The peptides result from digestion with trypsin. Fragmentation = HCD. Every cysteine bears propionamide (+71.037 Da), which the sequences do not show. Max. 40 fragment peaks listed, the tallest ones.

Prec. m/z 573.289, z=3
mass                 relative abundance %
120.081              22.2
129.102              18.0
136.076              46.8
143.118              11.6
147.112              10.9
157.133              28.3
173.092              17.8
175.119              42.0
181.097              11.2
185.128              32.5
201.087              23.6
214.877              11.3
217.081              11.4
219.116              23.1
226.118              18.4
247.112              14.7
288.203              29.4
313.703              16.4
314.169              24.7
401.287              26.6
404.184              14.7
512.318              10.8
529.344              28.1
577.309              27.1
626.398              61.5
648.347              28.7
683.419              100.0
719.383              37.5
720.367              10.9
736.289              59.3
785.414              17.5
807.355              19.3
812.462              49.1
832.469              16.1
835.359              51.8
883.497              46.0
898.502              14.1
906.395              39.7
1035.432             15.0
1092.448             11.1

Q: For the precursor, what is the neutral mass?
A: M = (m/z − 1.00728) × 3 = 1716.845 Da.

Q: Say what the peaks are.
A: 136.076 = Imm-Y, 173.092 = int. AE-CO, 175.119 = y1, 201.087 = int. AE, 217.081 = a2, 226.118 = int. PQ, 288.203 = y2, 313.703 = y5++, 401.287 = y3, 512.318 = y4-NH3, 529.344 = y4, 626.398 = y5, 683.419 = y6, 736.289 = b6, 812.462 = y7, 835.359 = b7, 883.497 = y8, 906.395 = b8, 1035.432 = b9, 1092.448 = b10

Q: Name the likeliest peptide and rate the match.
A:
  N(+0.98)EGRDYVAEGPQILR (confidence 0.90)